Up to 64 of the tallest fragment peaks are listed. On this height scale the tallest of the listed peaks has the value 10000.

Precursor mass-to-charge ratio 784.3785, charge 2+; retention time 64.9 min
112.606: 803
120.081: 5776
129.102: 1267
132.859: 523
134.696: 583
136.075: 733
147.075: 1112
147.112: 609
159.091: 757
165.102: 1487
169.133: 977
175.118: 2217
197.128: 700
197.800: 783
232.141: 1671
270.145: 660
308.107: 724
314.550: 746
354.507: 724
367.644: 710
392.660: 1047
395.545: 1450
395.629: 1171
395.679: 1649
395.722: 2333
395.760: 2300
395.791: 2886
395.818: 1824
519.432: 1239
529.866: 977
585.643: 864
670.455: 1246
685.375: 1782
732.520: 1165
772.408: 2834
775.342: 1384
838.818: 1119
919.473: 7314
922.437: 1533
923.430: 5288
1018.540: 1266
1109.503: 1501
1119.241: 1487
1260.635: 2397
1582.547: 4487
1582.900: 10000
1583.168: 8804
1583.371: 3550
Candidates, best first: {"FC(cam)NQVFSPLWNR": "99%"}
PTMs: carbamidomethylation on C2
Formula: C72H102N20O18S
Monoisotopic mass: 1566.7402 Da
Backbone bonds with an ion: 6 of 11
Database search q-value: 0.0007
Source protein: Glucose-6-phosphate 1-dehydrogenase (A0A5K4F9P4)
Protein positions: 213-224
Observed mass: 1566.742 Da
Interpreted peaks: y7 at 919.473; immonium F at 120.081; y6 at 772.408; y10 at 1260.635; y1 at 175.118; y5 at 685.375; y8 at 1018.540; immonium W at 159.091; b2 at 308.107

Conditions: The sample comes from Schistosoma mansoni. Sample details: material: esophageal fragment of adult worm; time: adult, 45 days after mouse infection. The proteins had been digested by trypsin. Run on Q Exactive HF.